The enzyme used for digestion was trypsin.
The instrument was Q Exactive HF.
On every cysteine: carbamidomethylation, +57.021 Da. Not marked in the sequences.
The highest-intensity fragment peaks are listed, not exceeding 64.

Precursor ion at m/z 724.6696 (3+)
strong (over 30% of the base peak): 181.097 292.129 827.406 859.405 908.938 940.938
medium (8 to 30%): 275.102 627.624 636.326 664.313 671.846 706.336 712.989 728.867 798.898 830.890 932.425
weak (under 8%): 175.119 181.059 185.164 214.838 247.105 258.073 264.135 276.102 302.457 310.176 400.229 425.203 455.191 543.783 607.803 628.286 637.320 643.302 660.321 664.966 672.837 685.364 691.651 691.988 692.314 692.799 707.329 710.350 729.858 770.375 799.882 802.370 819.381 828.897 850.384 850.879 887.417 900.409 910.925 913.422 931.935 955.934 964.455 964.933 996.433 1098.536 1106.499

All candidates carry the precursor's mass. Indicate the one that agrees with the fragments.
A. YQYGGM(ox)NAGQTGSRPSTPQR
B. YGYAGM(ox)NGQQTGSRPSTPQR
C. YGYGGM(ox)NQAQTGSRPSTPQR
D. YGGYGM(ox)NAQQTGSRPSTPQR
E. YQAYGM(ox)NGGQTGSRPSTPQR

Best fit: A
Looking at matched b and y ions, we get 12 for A, 8 for B, 4 for C, 5 for D and 7 for E.

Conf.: 99%
Fragment matches:
175.119: y1
400.229: y3
685.364: y6
543.783: y10^2+
636.326: y12^2+
671.846: y13^2+
728.867: y14^2+
830.890: y16^2+
859.405: y17^2+
940.938: y18^2+
627.624: y18^3+
292.129: b2
455.191: b3
798.898: y16-CH4SO^2+
827.406: y17-CH4SO^2+
908.938: y18-CH4SO^2+
931.935: y18-H2O^2+
932.425: y18-NH3^2+
275.102: b2-NH3
264.135: a2